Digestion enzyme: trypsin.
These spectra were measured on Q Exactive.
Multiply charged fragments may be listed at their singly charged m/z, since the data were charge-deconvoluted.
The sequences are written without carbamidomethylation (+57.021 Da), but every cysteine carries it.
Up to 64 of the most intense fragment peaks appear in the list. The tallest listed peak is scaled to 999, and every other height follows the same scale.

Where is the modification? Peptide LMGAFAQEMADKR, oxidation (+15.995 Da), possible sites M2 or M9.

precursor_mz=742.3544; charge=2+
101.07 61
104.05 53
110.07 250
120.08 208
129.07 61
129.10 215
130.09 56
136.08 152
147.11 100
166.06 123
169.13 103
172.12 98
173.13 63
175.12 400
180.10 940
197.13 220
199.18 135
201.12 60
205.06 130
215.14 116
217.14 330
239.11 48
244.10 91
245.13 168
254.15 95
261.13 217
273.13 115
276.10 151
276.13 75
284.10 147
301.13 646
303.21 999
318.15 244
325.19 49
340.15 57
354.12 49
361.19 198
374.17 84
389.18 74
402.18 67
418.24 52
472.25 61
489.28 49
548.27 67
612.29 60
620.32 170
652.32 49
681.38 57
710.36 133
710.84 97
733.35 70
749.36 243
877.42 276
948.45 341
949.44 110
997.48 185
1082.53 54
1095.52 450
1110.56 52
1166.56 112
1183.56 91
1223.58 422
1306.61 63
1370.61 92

A fit to y8 at 948.45, y9 at 1095.52 and y11 at 1223.58 is obtained with M2 and not with M9. It sits on M2: LM[Oxidation]GAFAQEMADKR.

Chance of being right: 99%
Peak assignments: 101.07: imm(Q) | 104.05: imm(M) | 120.08: imm(F) | 129.07: internal GA | 175.12: y1 | 197.13: b2-CH4SO | 205.06: internal M[Oxidation]G | 254.15: b3-CH4SO | 261.13: b2 | 276.10: internal M[Oxidation]GA | 276.13: internal GAF | 303.21: y2 | 318.15: b3 | 325.19: b4-CH4SO | 389.18: b4 | 418.24: y3 | 472.25: y4-NH3 | 489.28: y4 | 548.27: y9++ | 612.29: y11++ | 620.32: y5 | 710.36: prec-CH4SO++ | 733.35: prec-H2O++ | 749.36: y6 | 877.42: y7 | 948.45: y8 | 1095.52: y9 | 1166.56: y10 | 1223.58: y11 | 1306.61: y12-CH4SO | 1370.61: y12